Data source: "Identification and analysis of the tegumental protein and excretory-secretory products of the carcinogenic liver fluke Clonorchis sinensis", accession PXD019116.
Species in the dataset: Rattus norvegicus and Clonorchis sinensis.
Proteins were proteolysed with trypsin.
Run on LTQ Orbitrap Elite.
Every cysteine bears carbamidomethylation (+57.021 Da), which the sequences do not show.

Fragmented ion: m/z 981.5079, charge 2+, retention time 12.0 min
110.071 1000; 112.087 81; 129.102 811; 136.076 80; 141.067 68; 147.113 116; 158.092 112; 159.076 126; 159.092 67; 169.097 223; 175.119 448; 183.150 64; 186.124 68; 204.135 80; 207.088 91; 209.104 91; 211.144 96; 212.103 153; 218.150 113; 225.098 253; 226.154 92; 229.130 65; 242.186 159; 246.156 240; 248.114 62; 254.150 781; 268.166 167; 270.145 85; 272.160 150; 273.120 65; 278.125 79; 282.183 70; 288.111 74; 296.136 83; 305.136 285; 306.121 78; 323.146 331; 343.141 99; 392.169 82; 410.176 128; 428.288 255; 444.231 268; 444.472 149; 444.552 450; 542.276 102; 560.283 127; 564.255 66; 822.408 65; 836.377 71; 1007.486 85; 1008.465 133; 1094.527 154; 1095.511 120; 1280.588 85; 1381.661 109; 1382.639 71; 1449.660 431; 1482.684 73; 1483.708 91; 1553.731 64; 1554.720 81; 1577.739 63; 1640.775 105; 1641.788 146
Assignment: GTLLKPNMVTAGQSCTQR
Confidence: 90%
Modifications: only the fixed ones
Calculated monoisotopic mass: 1960.9823 Da
Explained intensity: 25%
Cleavages seen: 8 of 17
Taxon: Clonorchis sinensis
Peptide ends: one end was not made by the enzyme
Matched peaks: imm(R-NH3) 112.09, b2-H2O 141.07, y1-NH3 158.09, b2 159.08, y1 175.12, b3-H2O 254.15, b3 272.16, int(GQS) 273.12, int(PNM) 343.14, y4 564.26, y7 836.38, y9 1008.47, y13 1449.66, y14 1577.74